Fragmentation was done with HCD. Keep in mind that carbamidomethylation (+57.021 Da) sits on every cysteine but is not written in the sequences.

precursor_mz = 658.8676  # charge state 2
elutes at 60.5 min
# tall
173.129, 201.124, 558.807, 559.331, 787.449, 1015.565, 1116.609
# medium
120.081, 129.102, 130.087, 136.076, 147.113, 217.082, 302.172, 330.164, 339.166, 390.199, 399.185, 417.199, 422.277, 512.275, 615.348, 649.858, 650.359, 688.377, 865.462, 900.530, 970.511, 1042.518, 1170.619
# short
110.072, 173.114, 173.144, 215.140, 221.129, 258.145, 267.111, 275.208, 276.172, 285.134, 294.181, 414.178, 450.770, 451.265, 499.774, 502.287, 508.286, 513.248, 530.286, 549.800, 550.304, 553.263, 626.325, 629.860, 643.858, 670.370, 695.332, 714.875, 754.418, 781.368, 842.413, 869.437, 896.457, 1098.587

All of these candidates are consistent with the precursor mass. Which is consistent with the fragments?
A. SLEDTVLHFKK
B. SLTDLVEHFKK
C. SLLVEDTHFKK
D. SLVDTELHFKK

Answer: B

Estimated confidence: high, 99%
Matched peaks:
147.113 y1+
275.208 y2+
422.277 y3+
559.331 y4+
688.377 y5+
787.449 y6+
900.530 y7+
450.770 y7++
1015.565 y8+
508.286 y8++
1116.609 y9+
558.807 y9++
615.348 y10++
201.124 b2+
302.172 b3+
417.199 b4+
530.286 b5+
1042.518 b9+
1170.619 b10+
129.102 y1-H2O+
130.087 y1-NH3+
670.370 y5-H2O+
499.774 y8-NH3++
1098.587 y9-H2O+
549.800 y9-H2O++
399.185 b4-H2O+
512.275 b5-H2O+
173.129 a2+
502.287 a5+
649.858 p-H2O++
650.359 p-NH3++
215.140 int(LT)
217.082 int(TD)
267.111 int(EH)
276.172 int(FK)
285.134 int(HF)
330.164 int(LTD)
414.178 int(EHF)
513.248 int(VEHF)
110.072 imm(H)
120.081 imm(F)
550.304 y9-H2O++ iso1